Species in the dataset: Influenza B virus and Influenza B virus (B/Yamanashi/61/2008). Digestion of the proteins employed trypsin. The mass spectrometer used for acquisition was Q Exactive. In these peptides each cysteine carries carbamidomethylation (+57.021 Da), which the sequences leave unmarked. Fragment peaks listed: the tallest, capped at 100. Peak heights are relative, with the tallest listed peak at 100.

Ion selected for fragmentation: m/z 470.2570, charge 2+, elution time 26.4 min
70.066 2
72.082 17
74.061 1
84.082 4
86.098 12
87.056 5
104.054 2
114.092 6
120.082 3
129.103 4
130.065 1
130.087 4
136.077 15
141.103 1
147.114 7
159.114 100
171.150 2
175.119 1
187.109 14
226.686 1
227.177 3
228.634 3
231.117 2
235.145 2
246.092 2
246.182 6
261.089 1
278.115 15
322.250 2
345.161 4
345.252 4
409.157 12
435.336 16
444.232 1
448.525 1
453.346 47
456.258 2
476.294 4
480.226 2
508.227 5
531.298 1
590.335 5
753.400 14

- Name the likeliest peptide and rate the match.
  SVYNMVVK [confident, 99%]

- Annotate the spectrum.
  147.114 is y1 | 246.182 is y2 | 345.252 is y3 | 476.294 is y4 | 590.335 is y5 | 753.400 is y6 | 187.109 is b2 | 129.103 is y1-H2O | 130.087 is y1-NH3 | 159.114 is a2 | 231.117 is int(MV) | 246.092 is int(NM) | 278.115 is int(YN) | 345.161 is int(NMV) | 409.157 is int(YNM) | 444.232 is int(NMVV) | 508.227 is int(VYNM) | 72.082 is immonium V | 84.082 is immonium K-NH3 | 87.056 is immonium N | 104.054 is immonium M | 136.077 is immonium Y

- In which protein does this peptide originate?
  Nucleoprotein (NP, A0A6G9JWQ2, Influenza B), residues 78 to 85.

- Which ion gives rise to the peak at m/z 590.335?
  At m/z 590.335: y5, corresponding to the last 5 residues (NMVVK), charge 1+.

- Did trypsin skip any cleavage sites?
  No missed sites.